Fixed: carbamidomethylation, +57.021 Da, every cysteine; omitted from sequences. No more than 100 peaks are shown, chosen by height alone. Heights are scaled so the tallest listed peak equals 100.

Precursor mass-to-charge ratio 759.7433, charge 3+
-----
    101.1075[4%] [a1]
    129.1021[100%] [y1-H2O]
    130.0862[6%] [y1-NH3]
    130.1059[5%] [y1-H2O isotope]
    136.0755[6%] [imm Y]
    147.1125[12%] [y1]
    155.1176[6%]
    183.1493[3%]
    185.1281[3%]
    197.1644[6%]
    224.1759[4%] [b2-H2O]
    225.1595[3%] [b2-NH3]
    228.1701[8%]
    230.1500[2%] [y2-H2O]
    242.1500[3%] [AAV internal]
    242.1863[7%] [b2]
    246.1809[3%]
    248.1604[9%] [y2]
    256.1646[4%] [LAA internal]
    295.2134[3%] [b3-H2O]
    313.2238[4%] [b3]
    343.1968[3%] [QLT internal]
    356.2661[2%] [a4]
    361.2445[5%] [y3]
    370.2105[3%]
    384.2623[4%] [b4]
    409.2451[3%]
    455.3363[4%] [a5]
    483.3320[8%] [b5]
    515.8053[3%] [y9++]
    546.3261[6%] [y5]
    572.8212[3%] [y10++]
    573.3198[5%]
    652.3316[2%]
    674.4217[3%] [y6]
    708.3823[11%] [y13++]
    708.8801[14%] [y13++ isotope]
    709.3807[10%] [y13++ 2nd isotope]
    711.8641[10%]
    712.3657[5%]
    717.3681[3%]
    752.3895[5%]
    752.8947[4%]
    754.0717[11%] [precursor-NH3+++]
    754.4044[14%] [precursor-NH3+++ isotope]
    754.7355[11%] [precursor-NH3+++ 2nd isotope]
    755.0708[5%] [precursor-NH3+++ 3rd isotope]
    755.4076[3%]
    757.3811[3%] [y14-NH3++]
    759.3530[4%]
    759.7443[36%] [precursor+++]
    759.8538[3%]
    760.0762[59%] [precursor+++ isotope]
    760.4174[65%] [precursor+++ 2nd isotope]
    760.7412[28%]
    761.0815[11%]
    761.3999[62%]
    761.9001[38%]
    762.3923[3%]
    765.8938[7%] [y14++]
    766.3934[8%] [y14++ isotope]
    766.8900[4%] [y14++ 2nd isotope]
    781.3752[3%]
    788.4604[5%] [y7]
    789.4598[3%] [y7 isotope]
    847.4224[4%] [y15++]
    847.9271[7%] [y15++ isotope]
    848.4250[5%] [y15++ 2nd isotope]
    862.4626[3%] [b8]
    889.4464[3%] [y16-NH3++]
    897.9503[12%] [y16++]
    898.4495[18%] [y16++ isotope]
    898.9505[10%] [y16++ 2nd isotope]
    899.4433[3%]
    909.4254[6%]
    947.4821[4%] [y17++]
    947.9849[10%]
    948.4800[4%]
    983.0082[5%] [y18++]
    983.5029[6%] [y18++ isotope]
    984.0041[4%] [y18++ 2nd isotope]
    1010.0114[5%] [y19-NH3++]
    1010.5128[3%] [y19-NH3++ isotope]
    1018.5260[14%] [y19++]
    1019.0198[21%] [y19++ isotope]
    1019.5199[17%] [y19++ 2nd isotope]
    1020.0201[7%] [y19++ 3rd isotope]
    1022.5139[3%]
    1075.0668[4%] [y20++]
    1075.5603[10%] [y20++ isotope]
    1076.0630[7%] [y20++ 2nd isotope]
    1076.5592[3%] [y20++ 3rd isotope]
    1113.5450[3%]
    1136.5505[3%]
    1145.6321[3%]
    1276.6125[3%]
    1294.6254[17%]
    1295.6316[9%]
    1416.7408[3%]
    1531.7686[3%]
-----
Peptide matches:
#1 KLAAVTYN[Deamidated]GVDNNKNKGQLTK: 0.90
#2 KLAAVTYNGVDN[Deamidated]NKNKGQLTK: 0.10
Formula: C98H165N29O33; Calculated mass: 2276.2125 Da; Cleavages seen: 16 of 20; Protein: Septin-7 (SEPTIN7, Q16181); Residues: 313-333; Species: Homo sapiens; Observed mass: 2276.208 Da

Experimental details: The specimen is from Homo sapiens. Protease used: trypsin. Fragmentation by HCD.